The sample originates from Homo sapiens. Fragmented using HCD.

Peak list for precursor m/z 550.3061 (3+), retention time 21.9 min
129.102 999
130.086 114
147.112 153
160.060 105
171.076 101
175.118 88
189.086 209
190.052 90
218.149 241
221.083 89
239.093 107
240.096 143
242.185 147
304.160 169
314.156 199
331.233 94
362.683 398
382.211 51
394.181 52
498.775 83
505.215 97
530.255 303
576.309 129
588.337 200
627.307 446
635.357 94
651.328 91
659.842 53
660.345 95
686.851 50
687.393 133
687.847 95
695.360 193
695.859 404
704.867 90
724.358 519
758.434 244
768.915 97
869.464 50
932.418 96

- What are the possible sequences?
  LKQQHQQAVEQIAK
Estimated confidence: 0.99
Alternatives: nothing close

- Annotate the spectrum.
  129.102: y(1)-H2O+, 695.859: y(12)-NH3++, 758.434: y(7)+, 218.149: y(2)+, 588.337: y(5)+, 695.360: y(12)-H2O++, 147.112: y(1)+, 242.185: b(2)+, 687.393: y(6)+, 576.309: y(10)++, 130.086: y(1)-NH3+, 635.357: b(5)+, 331.233: y(3)+, 651.328: b(11)-NH3++, 498.775: y(9)-H2O++, 659.842: b(11)++, 394.181: int(QQH), 382.211: b(6)++, 869.464: y(8)-NH3+

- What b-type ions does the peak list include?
  b2, b5, b6 and b11.

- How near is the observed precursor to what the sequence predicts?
  Taking 550.3092 as the calculated m/z, the error equals -5.6 ppm.

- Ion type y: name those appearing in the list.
  y1, y2, y3, y5, y6, y7 and y10.

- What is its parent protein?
  Coiled-coil domain-containing protein 89 (CCDC89, Q8N998), residues 236 to 249.